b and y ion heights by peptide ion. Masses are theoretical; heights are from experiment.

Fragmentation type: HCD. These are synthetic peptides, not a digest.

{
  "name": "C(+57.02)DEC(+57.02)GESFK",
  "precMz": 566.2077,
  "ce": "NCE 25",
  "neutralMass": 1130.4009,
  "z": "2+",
  "peakList": {"147.113": [29, "y1"], "276.065": [86, "b2"], "294.181": [22, "y2"], "364.158": [4, "y6++"], "381.213": [54, "y3"], "405.107": [54, "b3"], "428.679": [4, "y7++"], "486.192": [3, "y8++"], "510.256": [11, "y4"], "565.138": [15, "b4"], "567.277": [85, "y5"], "622.160": [3, "b5"], "727.308": [83, "y6"], "751.202": [10, "b6"], "856.351": [100, "y7"], "971.378": [37, "y8"], "985.303": [3, "b8"]}
}

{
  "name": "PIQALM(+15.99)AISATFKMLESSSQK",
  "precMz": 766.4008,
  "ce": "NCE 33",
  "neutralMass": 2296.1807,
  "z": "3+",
  "peakList": {"147.113": [29, "y1"], "211.144": [94, "b2"], "225.121": [2, "y4++"], "275.171": [11, "y2"], "339.203": [100, "b3"], "362.203": [16, "y3"], "410.240": [61, "b4"], "449.235": [17, "y4"], "519.268": [13, "y9++"], "523.324": [21, "b5"], "536.267": [40, "y5"], "592.803": [7, "y10++"], "643.326": [7, "y11++"], "665.310": [37, "y6"], "670.359": [16, "b6"], "678.845": [9, "y12++"], "722.361": [42, "y13++"], "741.396": [28, "b7"], "760.404": [8, "b14++"], "778.394": [51, "y7"], "778.903": [23, "y14++"], "814.422": [46, "y15++"], "854.480": [17, "b8"], "881.468": [3, "b16++"], "887.939": [47, "y16++"], "909.435": [81, "y8"], "944.481": [41, "y17++"], "980.000": [53, "y18++"], "1012.016": [37, "b19++"], "1012.550": [45, "b10"], "1037.530": [37, "y9"], "1044.029": [55, "y19++"], "1100.571": [10, "y20++"], "1184.598": [30, "y10"], "1285.646": [28, "y11"], "1356.683": [22, "y12"], "1443.715": [53, "y13"], "1556.799": [11, "y14"], "1627.836": [7, "y15"]}
}

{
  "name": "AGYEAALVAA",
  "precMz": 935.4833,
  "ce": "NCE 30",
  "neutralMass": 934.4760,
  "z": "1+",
  "peakList": {"161.092": [2, "y2"], "260.160": [2, "y3"], "292.129": [13, "b3"], "373.245": [1, "y4"], "421.172": [34, "b4"], "492.209": [51, "b5"], "563.246": [100, "b6"], "676.330": [61, "b7"], "775.398": [12, "b8"], "846.436": [3, "b9"]}
}

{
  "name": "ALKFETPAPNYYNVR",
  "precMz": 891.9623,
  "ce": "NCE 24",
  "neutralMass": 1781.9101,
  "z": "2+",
  "peakList": {"175.119": [4, "y1"], "185.128": [2, "b2"], "274.187": [1, "y2"], "313.223": [7, "b3"], "388.230": [3, "y3"], "460.292": [16, "b4"], "551.294": [3, "y4"], "589.334": [18, "b5"], "597.799": [1, "y10++"], "690.382": [34, "b6"], "714.357": [2, "y5"], "735.854": [1, "y12++"], "787.435": [3, "b7"], "799.902": [39, "y13++"], "856.444": [4, "y14++"], "858.472": [8, "b8"], "925.453": [20, "y7"], "996.490": [5, "y8"], "1093.542": [100, "y9"], "1194.590": [33, "y10"], "1323.633": [25, "y11"], "1470.701": [34, "y12"], "1598.796": [1, "y13"], "1608.806": [2, "b14"]}
}

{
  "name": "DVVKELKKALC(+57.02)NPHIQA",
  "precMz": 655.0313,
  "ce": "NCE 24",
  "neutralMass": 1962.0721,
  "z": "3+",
  "peakList": {"218.114": [33, "y2"], "816.948": [33, "b14++"], "873.490": [100, "b15++"]}
}

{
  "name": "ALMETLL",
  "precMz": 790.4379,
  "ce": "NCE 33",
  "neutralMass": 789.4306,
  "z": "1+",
  "peakList": {"185.128": [100, "b2"], "245.186": [36, "y2"], "316.169": [52, "b3"], "346.234": [10, "y3"], "445.212": [36, "b4"], "546.259": [58, "b5"], "659.343": [9, "b6"]}
}

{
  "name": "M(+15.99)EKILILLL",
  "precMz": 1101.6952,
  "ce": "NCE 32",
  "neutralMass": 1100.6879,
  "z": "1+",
  "peakList": {"245.186": [1, "y2"], "277.085": [24, "b2"], "405.180": [37, "b3"], "518.264": [90, "b4"], "631.348": [100, "b5"], "744.432": [95, "b6"], "825.617": [2, "y7"], "857.516": [61, "b7"], "970.601": [27, "b8"]}
}

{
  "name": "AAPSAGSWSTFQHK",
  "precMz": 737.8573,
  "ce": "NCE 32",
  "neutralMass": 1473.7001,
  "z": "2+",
  "peakList": {"143.081": [4, "b2"], "147.113": [5, "y1"], "240.134": [2, "b3"], "284.172": [16, "y2"], "327.166": [4, "b4"], "398.203": [3, "b5"], "412.230": [5, "y3"], "455.225": [2, "b6"], "510.749": [2, "y8++"], "539.259": [3, "y9++"], "542.257": [1, "b7"], "559.299": [8, "y4"], "574.778": [11, "y10++"], "618.294": [12, "y11++"], "660.346": [9, "y5"], "666.820": [100, "y12++"], "702.339": [7, "y13++"], "747.378": [22, "y6"], "933.458": [18, "y7"], "1020.490": [12, "y8"], "1077.511": [32, "y9"], "1148.548": [19, "y10"], "1235.580": [20, "y11"], "1332.633": [8, "y12"]}
}

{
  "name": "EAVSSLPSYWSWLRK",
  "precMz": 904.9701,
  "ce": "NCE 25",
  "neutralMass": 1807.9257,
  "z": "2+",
  "peakList": {"201.087": [12, "b2"], "300.155": [9, "b3"], "303.214": [4, "y2"], "387.187": [4, "b4"], "416.298": [3, "y3"], "474.219": [6, "b5"], "587.304": [11, "b6"], "602.377": [3, "y4"], "611.822": [12, "y9++"], "668.364": [4, "y10++"], "689.409": [7, "y5"], "711.880": [4, "y11++"], "755.396": [17, "y12++"], "804.930": [11, "y13++"], "840.449": [4, "y14++"], "875.489": [8, "y6"], "1038.552": [3, "y7"], "1125.584": [4, "y8"], "1222.637": [100, "y9"], "1335.721": [7, "y10"], "1422.753": [7, "y11"], "1509.785": [9, "y12"]}
}

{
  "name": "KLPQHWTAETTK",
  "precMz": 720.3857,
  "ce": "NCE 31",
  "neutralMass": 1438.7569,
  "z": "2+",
  "peakList": {"147.113": [7, "y1"], "242.186": [6, "b2"], "248.160": [7, "y2"], "349.208": [8, "y3"], "467.298": [2, "b4"], "478.251": [4, "y4"], "487.241": [12, "y8++"], "546.285": [2, "b9++"], "551.270": [3, "y9++"], "599.796": [100, "y10++"], "604.357": [2, "b5"], "647.333": [3, "b11++"], "650.336": [9, "y6"], "656.338": [18, "y11++"], "790.436": [2, "b6"], "836.415": [15, "y7"], "973.474": [21, "y8"], "1091.563": [3, "b9"], "1101.532": [4, "y9"], "1192.611": [2, "b10"], "1198.585": [28, "y10"], "1293.659": [1, "b11"], "1311.669": [2, "y11"]}
}

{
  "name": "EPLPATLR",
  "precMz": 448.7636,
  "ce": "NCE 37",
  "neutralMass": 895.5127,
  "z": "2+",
  "peakList": {"175.119": [15, "y1"], "227.103": [2, "b2"], "279.174": [27, "y5++"], "288.203": [4, "y2"], "389.251": [20, "y3"], "460.288": [38, "y4"], "557.341": [100, "y5"], "670.425": [16, "y6"], "767.477": [1, "y7"]}
}

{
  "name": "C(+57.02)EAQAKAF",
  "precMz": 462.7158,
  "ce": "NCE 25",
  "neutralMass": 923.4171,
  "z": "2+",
  "peakList": {"166.086": [54, "y1"], "237.123": [32, "y2"], "290.081": [61, "b2"], "361.118": [30, "b3"], "365.218": [20, "y3"], "380.176": [45, "b7++"], "436.255": [27, "y4"], "489.176": [14, "b4"], "560.213": [21, "b5"], "564.314": [20, "y5"], "635.351": [100, "y6"], "688.308": [12, "b6"], "759.345": [31, "b7"], "764.394": [12, "y7"]}
}